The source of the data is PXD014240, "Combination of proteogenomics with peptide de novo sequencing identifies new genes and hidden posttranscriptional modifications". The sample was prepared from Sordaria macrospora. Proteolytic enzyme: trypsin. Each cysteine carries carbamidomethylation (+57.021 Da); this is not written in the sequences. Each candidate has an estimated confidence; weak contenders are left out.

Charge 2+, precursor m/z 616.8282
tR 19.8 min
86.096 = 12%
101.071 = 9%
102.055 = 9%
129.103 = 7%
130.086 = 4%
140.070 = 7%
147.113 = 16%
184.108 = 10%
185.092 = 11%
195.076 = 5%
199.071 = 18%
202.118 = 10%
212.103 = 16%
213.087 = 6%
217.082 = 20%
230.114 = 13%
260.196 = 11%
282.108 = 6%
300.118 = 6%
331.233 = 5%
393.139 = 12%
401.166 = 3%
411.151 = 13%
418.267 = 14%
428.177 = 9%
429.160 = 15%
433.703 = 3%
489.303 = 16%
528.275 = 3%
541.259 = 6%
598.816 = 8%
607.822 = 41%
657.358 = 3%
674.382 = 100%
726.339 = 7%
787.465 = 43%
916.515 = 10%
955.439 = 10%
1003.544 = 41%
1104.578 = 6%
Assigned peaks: 147.113 [y1 +K]; 260.196 [y2 +L]; 331.233 [y3 +A]; 418.267 [y4 +S]; 489.303 [y5 +A]; 674.382 [y7 +GQ]; 787.465 [y8 +I]; 916.515 [y9 +E]; 1003.544 [y10 +S]; 1104.578 [y11 +T]; 230.114 [b2 +QT]; 129.103 [y1-H2O]; 130.086 [y1-NH3]; 657.358 [y7-NH3]; 212.103 [b2-H2O]; 213.087 [b2-NH3]; 300.118 [b3-NH3]; 428.177 [b4-H2O]; 429.160 [b4-NH3]; 541.259 [b5-H2O]; 726.339 [b7-H2O]; 955.439 [b10-H2O]; 101.071 [a1]; 202.118 [a2]; 607.822 [precursor-H2O++]; 199.071 [int. SE-H2O]; 217.082 [int. SE]; 86.096 [immonium L/I]; 102.055 [immonium E]
Top candidate: QTSEIGQASALK (very high, 99%)
Elemental formula: C51H89N15O20; Monoisotopic mass: 1231.6408 Da; Error: +0.8 ppm; Cleavages seen: 10 of 11; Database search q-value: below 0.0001; Protein's organism: Sordaria macrospora; Precursor neutral mass: 1231.642 Da